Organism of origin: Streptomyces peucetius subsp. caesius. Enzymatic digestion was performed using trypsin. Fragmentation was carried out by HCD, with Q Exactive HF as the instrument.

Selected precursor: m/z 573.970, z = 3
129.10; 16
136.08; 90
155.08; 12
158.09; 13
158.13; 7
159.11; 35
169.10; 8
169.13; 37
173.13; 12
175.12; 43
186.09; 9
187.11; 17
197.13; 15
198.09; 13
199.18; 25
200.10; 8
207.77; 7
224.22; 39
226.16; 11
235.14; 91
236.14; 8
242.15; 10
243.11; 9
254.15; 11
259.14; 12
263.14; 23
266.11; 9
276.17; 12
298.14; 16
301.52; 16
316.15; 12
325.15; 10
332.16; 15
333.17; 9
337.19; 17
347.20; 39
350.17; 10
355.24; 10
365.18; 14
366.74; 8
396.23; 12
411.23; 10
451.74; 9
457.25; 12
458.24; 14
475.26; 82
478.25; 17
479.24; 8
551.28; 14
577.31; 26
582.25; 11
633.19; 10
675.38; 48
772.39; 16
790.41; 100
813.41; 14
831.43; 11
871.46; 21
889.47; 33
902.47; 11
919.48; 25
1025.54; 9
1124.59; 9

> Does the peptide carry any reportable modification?
No modification to report.

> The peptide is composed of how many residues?
Residues: 16.

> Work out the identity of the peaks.
175.12 (y1+), 276.17 (y2+), 347.20 (y3+), 475.26 (y4+), 675.38 (y6+), 790.41 (y7+), 889.47 (y8+), 263.14 (b2+), 350.17 (b3+), 831.43 (b8+), 158.09 (y1-NH3+), 259.14 (y2-NH3+), 457.25 (y4-H2O+), 458.24 (y4-NH3+), 772.39 (y7-H2O+), 871.46 (y8-H2O+), 1124.59 (y11-H2O+), 332.16 (b3-H2O+), 813.41 (b8-H2O+), 235.14 (a2+), 155.08 (internal GP), 159.11 (internal VS-CO), 169.10 (internal VS-H2O), 169.13 (internal PV-CO), 187.11 (internal VS), 197.13 (internal PV), 200.10 (internal QA), 254.15 (internal GPV), 298.14 (internal SVE-H2O), 316.15 (internal SVE), 411.23 (internal PVVD), 136.08 (Y immonium)

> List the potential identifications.
YVSVEGPVVDTVQATR, probability 0.99